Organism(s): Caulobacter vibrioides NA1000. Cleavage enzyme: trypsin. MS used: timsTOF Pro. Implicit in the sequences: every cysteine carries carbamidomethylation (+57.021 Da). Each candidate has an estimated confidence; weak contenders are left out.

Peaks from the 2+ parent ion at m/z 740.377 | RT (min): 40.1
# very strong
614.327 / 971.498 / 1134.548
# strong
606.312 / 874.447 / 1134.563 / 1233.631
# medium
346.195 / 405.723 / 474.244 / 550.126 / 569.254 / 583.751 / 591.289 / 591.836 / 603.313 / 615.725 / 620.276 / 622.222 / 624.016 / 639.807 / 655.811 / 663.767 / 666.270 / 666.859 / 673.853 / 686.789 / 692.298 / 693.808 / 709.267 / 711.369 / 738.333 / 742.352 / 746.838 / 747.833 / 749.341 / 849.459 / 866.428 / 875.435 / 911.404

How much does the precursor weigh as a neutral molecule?
Applying (m/z − 1.00728) × 2 yields 1478.739 Da.

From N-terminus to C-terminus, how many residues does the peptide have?
Peptide length = 12 residues.

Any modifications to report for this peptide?
None to report.

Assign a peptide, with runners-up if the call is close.
#1 SRQEIPYPYVLD, 99%

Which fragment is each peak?
346.195 (y3+) | 606.312 (y5+) | 614.327 (b5+) | 673.853 (b11++) | 711.369 (b6+) | 866.428 (y7+) | 874.447 (b7+) | 971.498 (b8+) | 1134.563 (b9+) | 1233.631 (b10+)